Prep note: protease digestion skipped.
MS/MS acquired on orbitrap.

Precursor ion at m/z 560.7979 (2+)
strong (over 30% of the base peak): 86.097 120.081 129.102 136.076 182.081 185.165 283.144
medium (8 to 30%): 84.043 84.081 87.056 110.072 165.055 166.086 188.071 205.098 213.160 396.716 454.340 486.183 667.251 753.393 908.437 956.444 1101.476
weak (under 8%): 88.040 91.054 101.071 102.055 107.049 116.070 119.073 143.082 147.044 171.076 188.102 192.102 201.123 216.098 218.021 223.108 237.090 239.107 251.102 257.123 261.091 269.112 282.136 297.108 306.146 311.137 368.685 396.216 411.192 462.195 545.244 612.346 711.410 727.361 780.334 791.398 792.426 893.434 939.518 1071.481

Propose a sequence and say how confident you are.
LVKLPSGEDY (confidence 99%)

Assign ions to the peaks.
- y1, 182.08
- y2, 297.11
- y6, 667.25
- y7, 780.33
- y8, 908.44
- b2, 213.16
- b4, 454.34
- b9, 939.52
- a2, 185.17
- int(PSGED), 486.18
- K-NH3 immonium, 84.08
- L/I immonium, 86.10
- D immonium, 88.04
- E immonium, 102.06
- Y immonium, 136.08

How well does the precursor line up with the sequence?
Compared with the calculated m/z (560.7979), the error amounts to +0.1 ppm.

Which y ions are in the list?
y1, y2, y6, y7 and y8.

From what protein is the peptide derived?
Protein SGT1 homolog (SUGT1, Q9Y2Z0), residues 209 to 218.

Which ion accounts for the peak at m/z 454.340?
The ion b4 accounts for m/z 454.340: the first 4 residues (LVKL), charge 1+.